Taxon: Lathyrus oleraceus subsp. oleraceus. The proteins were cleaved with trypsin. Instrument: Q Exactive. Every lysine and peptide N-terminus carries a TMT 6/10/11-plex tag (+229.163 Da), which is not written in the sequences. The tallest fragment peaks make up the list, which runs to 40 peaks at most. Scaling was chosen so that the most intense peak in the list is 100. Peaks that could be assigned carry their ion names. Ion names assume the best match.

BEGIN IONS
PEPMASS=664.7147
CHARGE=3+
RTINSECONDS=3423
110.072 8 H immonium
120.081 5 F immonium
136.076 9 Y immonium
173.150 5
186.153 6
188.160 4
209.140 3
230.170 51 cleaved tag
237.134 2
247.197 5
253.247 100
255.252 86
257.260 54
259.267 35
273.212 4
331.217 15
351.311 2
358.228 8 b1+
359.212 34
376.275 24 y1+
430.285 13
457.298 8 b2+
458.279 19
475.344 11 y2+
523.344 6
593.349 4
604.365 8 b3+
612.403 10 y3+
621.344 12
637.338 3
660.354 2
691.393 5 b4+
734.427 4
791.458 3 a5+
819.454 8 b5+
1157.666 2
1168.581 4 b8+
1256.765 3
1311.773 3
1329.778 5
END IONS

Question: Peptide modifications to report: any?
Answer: No modifications to list.

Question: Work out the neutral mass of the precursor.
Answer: 1991.122 Da; that is (m/z − 1.00728) times 3.

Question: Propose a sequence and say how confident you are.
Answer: QVFSQYGELVHVK
Est. probability: 99%

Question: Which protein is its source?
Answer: Polyadenylate-binding protein rbp45 (KIW84_014910, A0A9D5BPB5, Pisum sativum), residues 279 to 291.

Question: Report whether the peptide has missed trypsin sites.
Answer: There are none.

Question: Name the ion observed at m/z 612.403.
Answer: m/z 612.403: y3+, the last 3 residues (HVK), charge 1+.